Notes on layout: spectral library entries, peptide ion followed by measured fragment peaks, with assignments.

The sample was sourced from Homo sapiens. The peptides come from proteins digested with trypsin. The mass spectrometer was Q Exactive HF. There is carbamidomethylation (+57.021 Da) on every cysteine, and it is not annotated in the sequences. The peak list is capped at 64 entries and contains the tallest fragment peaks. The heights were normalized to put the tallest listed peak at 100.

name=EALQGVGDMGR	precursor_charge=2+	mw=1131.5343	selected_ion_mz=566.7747
peak	m/z	I(rel)	annotation
1	101.072	8	imm Q
2	102.056	3	a1+
3	111.924	2
4	129.103	10
5	131.118	8
6	155.082	8
7	157.134	8	int(AL-CO)
8	158.093	4	y1-NH3+
9	173.092	23	a2+
10	173.130	2
11	175.120	9	y1+
12	183.077	16	b2-H2O+
13	185.129	2	int(AL)
14	186.088	3	int(QG)
15	201.087	48	b2+
16	208.582	3
17	215.115	2	y2-NH3+
18	225.124	2
19	232.141	3	y2+
20	240.133	2
21	242.149	15	int(LQ)
22	268.132	3
23	268.167	7
24	296.161	12	b3-H2O+
25	299.173	3	int(LQG)
26	314.171	3	b3+
27	346.156	3	y3-NH3+
28	346.924	2
29	363.181	54	y3+
30	363.230	3
31	401.186	15	y8-H2O++
32	424.219	2	b4-H2O+
33	440.178	4
34	478.207	4	y4+
35	481.242	8	b5-H2O+
36	535.228	46	y5+
37	546.712	2
38	634.300	15	y6+
39	674.292	3	y7-NH3+
40	691.318	100	y7+
41	801.364	4	y8-H2O+
42	802.351	29	y8-NH3+
43	819.380	34	y8+
44	932.466	9	y9+
Certainty: almost certain, 99%

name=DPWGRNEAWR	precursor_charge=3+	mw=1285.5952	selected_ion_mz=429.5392
peak	m/z	I(rel)	annotation
1	112.087	3	imm R-NH3
2	112.183	2
3	114.999	2
4	115.087	3
5	120.082	4
6	125.071	5
7	129.102	20
8	130.065	3
9	131.081	3
10	132.242	2
11	147.113	9
12	157.134	4
13	158.093	4	y1-NH3+
14	159.092	33	imm W
15	167.082	3
16	170.061	5
17	171.113	15
18	175.119	24	y1+
19	185.093	29	a2+
20	195.078	8	b2-H2O+
21	197.974	3
22	199.109	3
23	201.304	2
24	213.087	5	b2+
25	226.156	6
26	244.165	58
27	245.169	70
28	267.168	3
29	284.197	10
30	294.124	11
31	306.021	9
32	312.193	9
33	344.174	2	y2-NH3+
34	361.198	10	y2+
35	391.193	7
36	432.236	11	y3+
37	436.217	2	y7-NH3++
38	444.726	73	y7++
39	520.739	5
40	529.259	18
41	529.754	5
42	530.272	3
43	537.766	100	y8++
44	547.298	57
45	586.295	3	y9++
46	586.790	3
47	618.594	3
48	643.297	3
49	675.317	5	y5+
50	714.339	3
51	752.444	2
52	872.413	4
Certainty: almost certain, 99%

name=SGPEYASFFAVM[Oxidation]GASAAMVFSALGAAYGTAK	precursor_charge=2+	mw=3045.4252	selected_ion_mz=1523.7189
peak	m/z	I(rel)	annotation
1	147.113	7	y1+
2	218.150	18	y2+
3	227.102	48	int(PE)
4	235.108	9	int(YA)
5	244.128	18
6	284.123	21	int(GPE)
7	319.197	11	y3+
8	353.144	36	b4-H2O+
9	371.155	28	b4+
10	376.219	61	y4+
11	390.167	43	int(PEY)
12	424.181	7
13	447.189	8	int(GPEY)
14	453.210	8	int(ASFF)
15	461.202	22	int(PEYA)
16	473.203	8
17	490.218	7
18	506.225	19	a5+
19	516.209	34	b5-H2O+
20	518.222	20
21	534.220	24	b5+
22	539.282	69	y5+
23	542.230	8
24	560.235	10
25	569.245	7
26	570.218	7
27	577.259	8	a6+
28	587.244	55	b6-H2O+
29	605.251	46	b6+
30	610.322	65	y6+
31	636.263	8
32	658.280	10
33	674.277	8	b7-H2O+
34	681.352	25	y7+
35	692.282	8	b7+
36	707.301	18
37	735.320	7
38	738.377	100	y8+
39	752.326	9
40	803.333	17
41	811.364	7	a8+
42	821.345	34	b8-H2O+
43	823.365	7
44	839.359	10	b8+
45	851.463	41	y9+
46	922.511	37	y10+
47	968.405	18	b9-H2O+
48	986.420	9	b9+
49	1009.532	62	y11+
50	1039.444	24	b10-H2O+
51	1057.462	27	b10+
52	1156.591	75	y12+
53	1255.656	29	y13+
54	1386.694	29	y14+
55	1457.718	29	y15+
56	1528.768	22	y16+
57	1615.848	31
58	1616.794	22
59	1743.848	30	y19+
60	1826.899	10	y20-CH4SO+
61	1890.912	9	y20+
62	1891.876	23
63	1996.987	8
64	2061.977	7
Certainty: almost certain, 99%